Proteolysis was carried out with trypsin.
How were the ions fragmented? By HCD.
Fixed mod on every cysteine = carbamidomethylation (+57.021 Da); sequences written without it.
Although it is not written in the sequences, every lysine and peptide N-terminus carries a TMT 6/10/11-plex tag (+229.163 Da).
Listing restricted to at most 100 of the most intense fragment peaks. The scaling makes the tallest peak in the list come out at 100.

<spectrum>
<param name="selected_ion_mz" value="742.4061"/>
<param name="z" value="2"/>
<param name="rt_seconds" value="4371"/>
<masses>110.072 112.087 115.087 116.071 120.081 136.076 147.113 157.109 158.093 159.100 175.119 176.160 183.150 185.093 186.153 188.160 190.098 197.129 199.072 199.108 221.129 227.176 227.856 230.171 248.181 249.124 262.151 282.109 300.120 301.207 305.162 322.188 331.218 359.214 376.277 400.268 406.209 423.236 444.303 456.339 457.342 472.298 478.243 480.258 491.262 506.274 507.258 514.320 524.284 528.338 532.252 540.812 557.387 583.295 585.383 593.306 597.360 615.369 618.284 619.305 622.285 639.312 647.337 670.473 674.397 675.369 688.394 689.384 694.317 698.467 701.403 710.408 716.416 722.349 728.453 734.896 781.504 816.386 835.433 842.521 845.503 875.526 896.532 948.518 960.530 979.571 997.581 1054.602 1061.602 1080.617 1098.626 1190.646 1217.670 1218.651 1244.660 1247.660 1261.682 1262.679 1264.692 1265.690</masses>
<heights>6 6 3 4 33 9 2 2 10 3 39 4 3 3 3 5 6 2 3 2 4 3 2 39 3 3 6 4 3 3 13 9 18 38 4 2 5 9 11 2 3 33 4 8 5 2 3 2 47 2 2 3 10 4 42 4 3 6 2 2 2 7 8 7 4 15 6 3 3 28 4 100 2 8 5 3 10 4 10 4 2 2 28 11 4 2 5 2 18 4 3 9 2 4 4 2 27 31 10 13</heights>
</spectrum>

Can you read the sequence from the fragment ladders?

With m/z 742.4061 and charge 2+, the precursor has a neutral mass of 1482.798 Da.

The y ions, taken from the C-terminus, build up from water plus a proton (19.018):
y1 175.119: +156.101 = R
y2 322.188: +147.069 = F
y3 423.236: +101.048 = T
y4 524.284: +101.048 = T
y5 639.312: +115.028 = D
From the final y ion to the full peptide (MH+): 844.49 = a stretch of undetermined residues

Series: b; read from: N-terminus; start: a proton (1.007):
b1 359.214: +358.207 = E with the terminal +229.16
b2 472.298: +113.084 = L/I
b3 585.383: +113.085 = L/I
b4 698.467: +113.084 = L/I
b5 845.503: +147.036 = M(+15.99)
b6 960.530: +115.027 = D

The peptide that matches is ELLLM(ox)DTTFR, with a calculated mass of 1482.796 Da. Note that the steps do not separate L from I.

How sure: confident, 99%
Matched peaks: y1 +R 175.12; y2 +F 322.19; y3 +T 423.24; y4 +T 524.28; y5 +D 639.31; b1 +E 359.21; b2 +L 472.30; b3 +L 585.38; b4 +L 698.47; b5 +M(ox) 845.50; b6 +D 960.53; y1-H2O 157.11; y1-NH3 158.09; y2-NH3 305.16; y3-NH3 406.21; y4-H2O 506.27; y4-NH3 507.26; y5-NH3 622.29; y6-CH4SO 722.35; y7-CH4SO 835.43; y8-CH4SO 948.52; y9-CH4SO 1061.60; b5-CH4SO 781.50; b6-CH4SO 896.53; b7-CH4SO 997.58; b8-CH4SO 1098.63; a1 331.22; a2 444.30; a3 557.39; a4 670.47; precursor-CH4SO 2+ 710.41; imm(R-NH3) 112.09; imm(F) 120.08; intact tag 230.17